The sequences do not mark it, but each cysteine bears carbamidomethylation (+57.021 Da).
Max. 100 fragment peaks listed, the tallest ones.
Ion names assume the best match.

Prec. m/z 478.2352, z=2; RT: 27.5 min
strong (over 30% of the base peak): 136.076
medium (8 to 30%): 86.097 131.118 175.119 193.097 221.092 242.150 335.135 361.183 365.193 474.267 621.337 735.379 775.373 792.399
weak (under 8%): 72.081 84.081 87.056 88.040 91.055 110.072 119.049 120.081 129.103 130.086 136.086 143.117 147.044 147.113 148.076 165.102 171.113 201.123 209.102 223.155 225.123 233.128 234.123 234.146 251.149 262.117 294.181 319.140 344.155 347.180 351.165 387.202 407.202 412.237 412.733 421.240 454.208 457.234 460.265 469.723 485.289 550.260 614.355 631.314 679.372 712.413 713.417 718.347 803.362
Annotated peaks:
  175.119 y1
  361.183 y3
  474.267 y4
  621.337 y5
  735.379 y6
  792.399 y7
  221.092 b2
  335.135 b3
  344.155 y3-NH3
  718.347 y6-NH3
  775.373 y7-NH3
  193.097 a2
  469.723 p-NH3++
  143.117 int(LG-CO)
  171.113 int(LG)
  234.123 int(NF-CO)
  262.117 int(NF)
  319.140 int(GNF)
  86.097 immonium L/I
  87.056 immonium N
  120.081 immonium F
  136.076 immonium Y
Leading candidate: YGNFLGER
Conf.: confident
Theoretical neutral mass: 954.4559 Da
Matched intensity: 70%
Cleavages seen: 6 of 7
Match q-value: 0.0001
Protein: Acid phosphatase (PSYICH_LOCUS10481, A0A9P0D4T7)
Protein positions: 93-100
Neutral mass: 954.456 Da
Order not fixed by the main ion series: G6-E7

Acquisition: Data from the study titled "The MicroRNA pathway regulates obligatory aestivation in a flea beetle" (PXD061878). Organism of origin: Psylliodes chrysocephalus. The sample: material: whole body, adult females (pool of 4). Digestion protease: trypsin. The peptide ions were fragmented by HCD; the mass spectrometer was Q Exactive.